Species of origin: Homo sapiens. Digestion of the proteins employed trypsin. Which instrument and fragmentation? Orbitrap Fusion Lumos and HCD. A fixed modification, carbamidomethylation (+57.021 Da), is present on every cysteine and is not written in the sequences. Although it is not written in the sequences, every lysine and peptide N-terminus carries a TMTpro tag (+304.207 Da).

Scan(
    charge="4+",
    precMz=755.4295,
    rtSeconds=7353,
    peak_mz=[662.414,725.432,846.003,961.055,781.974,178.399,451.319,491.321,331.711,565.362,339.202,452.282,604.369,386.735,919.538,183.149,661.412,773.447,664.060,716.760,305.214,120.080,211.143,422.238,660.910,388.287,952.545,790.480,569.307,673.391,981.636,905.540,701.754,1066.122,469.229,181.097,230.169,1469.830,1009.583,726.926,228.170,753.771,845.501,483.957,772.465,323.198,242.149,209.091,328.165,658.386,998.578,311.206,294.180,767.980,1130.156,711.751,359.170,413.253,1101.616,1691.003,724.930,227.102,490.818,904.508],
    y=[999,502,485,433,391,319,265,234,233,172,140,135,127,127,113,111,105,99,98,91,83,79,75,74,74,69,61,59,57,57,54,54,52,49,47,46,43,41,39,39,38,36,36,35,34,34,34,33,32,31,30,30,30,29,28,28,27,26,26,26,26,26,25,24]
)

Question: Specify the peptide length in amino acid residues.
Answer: The peptide has 17 residues.

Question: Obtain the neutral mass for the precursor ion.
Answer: 3017.689 Da, from (m/z − 1.00728) × 4.

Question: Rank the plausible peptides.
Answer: FPKPELEIQFT(+79.97)PLQPNK
Posterior probability: 0.99

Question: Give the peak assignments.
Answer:
- imm(F), 120.080
- int(PL-CO), 183.149
- int(PE-H2O), 209.091
- int(PL), 211.143
- int(PE), 227.102
- int(IQ), 242.149
- tag ion, 305.214
- y3-NH3^2, 323.198
- y3^2, 331.711
- int(PLQ), 339.202
- y1, 451.319
- b1, 452.282
- int(PELE), 469.229
- b3^2, 491.321
- y2, 565.362
- b5^2, 604.369
- b6^2, 660.910
- b6^2+i, 661.412
- y3, 662.414
- b7^2, 725.432
- y4-H2O, 772.465
- y4-NH3, 773.447
- b8^2, 781.974
- y4, 790.480
- b9^2, 846.003
- b10^2, 919.538
- b11-H3PO4^2, 961.055
- b3, 981.636
- int(PKPELE), 998.578
- b12-H3PO4^2, 1009.583
- b13-H3PO4^2, 1066.122
- b14-H3PO4^2, 1130.156
- b9, 1691.003

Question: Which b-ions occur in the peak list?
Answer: b1, b3, b5, b6, b7, b8, b9 and b10.

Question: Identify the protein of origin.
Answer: Kinesin-like protein KIF20B (KIF20B, Q96Q89), residues 1618 to 1634.